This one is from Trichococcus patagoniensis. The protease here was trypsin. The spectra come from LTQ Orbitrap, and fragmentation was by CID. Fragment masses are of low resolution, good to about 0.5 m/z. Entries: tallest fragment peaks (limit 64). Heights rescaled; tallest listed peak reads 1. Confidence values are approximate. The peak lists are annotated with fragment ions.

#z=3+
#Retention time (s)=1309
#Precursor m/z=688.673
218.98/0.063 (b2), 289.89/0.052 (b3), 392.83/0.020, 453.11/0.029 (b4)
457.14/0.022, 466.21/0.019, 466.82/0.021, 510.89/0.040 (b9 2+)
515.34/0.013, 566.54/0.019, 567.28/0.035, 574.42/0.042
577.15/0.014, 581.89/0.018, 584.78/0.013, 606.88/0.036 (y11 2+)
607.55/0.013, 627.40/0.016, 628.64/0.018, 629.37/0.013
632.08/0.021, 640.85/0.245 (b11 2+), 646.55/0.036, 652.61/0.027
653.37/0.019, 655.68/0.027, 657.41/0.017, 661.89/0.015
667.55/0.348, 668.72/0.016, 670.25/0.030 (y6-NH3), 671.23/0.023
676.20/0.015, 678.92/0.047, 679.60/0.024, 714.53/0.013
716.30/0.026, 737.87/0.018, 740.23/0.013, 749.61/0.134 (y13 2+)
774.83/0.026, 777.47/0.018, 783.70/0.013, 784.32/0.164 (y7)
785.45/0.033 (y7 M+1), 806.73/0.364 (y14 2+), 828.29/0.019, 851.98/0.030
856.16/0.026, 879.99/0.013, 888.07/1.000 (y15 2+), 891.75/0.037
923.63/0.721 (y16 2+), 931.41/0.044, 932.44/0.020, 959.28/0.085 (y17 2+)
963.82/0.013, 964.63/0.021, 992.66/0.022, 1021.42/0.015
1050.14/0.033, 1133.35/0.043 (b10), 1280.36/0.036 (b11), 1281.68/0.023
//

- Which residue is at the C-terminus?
  Arginine, written R.

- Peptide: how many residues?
  It has 18 residues.

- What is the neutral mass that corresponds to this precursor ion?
  The calculation (m/z − 1.00728) × 3 returns 2062.997 Da.

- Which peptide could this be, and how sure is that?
  M[+15.9949]AAYNERPAIM[+15.9949]PISNPTR
Assignment confidence: 0.99